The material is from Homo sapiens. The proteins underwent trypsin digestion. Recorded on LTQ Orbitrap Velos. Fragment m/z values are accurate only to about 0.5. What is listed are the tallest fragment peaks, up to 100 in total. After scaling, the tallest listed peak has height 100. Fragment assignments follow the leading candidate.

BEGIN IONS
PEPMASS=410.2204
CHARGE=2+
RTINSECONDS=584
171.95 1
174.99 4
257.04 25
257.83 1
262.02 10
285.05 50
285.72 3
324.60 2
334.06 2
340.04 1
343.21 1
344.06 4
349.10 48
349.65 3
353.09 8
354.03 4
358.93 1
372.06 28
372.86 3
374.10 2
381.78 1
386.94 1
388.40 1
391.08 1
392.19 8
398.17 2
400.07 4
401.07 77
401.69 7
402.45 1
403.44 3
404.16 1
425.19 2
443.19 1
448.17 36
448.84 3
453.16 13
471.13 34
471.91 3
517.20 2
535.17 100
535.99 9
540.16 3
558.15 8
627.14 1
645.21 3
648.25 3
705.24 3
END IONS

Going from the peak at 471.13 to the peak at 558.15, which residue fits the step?
For a gap of 87.02, the match is serine (S), with residue mass 87.03.

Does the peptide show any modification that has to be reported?
Negative.

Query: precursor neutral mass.
With 1.00728 as the proton mass, (m/z − 1.00728) × 2 = 818.426 Da.

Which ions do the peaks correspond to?
m/z 401.07: parent-H2O²⁺
m/z 349.10: y3
m/z 448.17: y4
m/z 471.13: b5
m/z 372.06: b4
m/z 453.16: b5-H2O
m/z 262.02: y2
m/z 558.15: b6
m/z 344.06: a4
m/z 174.99: y1
m/z 540.16: b6-H2O
m/z 645.21: b7

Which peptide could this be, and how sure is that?
QGSVVSSR
How sure: 0.85
Other possibilities: QGVSVSSR (prob. 0.10)
Two adjacent residues could be the other way round.

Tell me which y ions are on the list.
y1, y2, y3 and y4.

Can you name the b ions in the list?
b4, b5, b6 and b7.